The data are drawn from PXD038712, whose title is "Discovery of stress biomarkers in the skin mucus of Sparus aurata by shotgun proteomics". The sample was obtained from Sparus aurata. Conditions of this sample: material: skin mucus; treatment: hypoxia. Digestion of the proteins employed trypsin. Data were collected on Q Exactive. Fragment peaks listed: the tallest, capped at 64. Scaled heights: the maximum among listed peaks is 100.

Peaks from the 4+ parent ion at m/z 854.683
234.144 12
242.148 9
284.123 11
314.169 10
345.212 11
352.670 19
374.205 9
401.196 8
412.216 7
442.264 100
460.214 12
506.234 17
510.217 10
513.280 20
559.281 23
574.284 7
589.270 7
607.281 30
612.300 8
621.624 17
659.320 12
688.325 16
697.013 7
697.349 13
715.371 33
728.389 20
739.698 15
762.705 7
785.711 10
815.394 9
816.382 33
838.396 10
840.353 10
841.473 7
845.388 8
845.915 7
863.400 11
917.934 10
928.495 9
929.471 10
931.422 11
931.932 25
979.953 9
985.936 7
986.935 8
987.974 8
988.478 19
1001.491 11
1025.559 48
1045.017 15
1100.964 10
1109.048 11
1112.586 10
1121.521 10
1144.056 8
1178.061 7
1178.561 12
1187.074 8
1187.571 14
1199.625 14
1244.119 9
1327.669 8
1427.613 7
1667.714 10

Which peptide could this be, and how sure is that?
RSSEVEQLSQSEDHLHLLQSSPSLNTAPPTK
Estimated confidence: 99%
Other candidates: nothing close

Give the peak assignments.
242.148 (int QL) | 345.212 (y3) | 412.216 (int PSLN) | 442.264 (y4) | 460.214 (b4) | 513.280 (y10++) | 559.281 (b5) | 621.624 (b16+++) | 659.320 (b17+++) | 688.325 (b6) | 697.013 (b18+++) | 697.349 (b18+++ iso1) | 728.389 (y7) | 739.698 (b19+++) | 816.382 (b7) | 841.473 (y8) | 863.400 (b15++) | 928.495 (y9) | 929.471 (b8) | 931.932 (b16++) | 979.953 (b17-NH3++) | 988.478 (b17++) | 1025.559 (y10) | 1045.017 (b18++) | 1109.048 (b19++) | 1112.586 (y11) | 1144.056 (b20-NH3++) | 1187.074 (b21-H2O++) | 1187.571 (b21-NH3++) | 1199.625 (y12) | 1244.119 (y23++) | 1327.669 (y13)

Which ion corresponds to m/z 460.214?
m/z 460.214 is b4: the first 4 residues (RSSE), charge 1+.